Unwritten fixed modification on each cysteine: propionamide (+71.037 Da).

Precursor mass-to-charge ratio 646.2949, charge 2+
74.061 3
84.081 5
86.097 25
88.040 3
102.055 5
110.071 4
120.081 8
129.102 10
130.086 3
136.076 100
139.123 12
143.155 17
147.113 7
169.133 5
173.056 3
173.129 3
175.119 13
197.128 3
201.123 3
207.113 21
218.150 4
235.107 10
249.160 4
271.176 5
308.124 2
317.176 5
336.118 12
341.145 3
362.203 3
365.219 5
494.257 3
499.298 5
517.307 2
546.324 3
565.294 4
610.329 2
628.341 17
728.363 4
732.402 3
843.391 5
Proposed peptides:
1. DGYIDYAEFAK (99%)
Precursor mass error: -1.2 ppm | Share of listed intensity explained: 68% | Bond coverage: 9 of 10 | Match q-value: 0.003 | Observed mass: 1290.575 Da
Fragment matches: 84.081 [K-NH3 immonium], 86.097 [L/I immonium], 88.040 [a1+], 102.055 [E immonium], 120.081 [F immonium], 129.102 [y1-H2O+], 130.086 [y1-NH3+], 136.076 [Y immonium], 147.113 [y1+], 173.056 [b2+], 201.123 [y2-NH3+], 207.113 [int(YA-CO)], 218.150 [y2+], 235.107 [int(YA)], 308.124 [a3+], 336.118 [b3+], 365.219 [y3+], 494.257 [y4+], 565.294 [y5+], 728.363 [y6+], 843.391 [y7+]

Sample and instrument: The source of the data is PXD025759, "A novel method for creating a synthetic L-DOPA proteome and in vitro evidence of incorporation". The material is from Homo sapiens. Sample details: strain: SH-SY5Y; material: cell lysate tryptic digest (pooled, untreated cells); treatment: tyrosinase conversion; dose: tyrosinase:peptide 1:1. Enzyme: trypsin. Instrument | Q Exactive.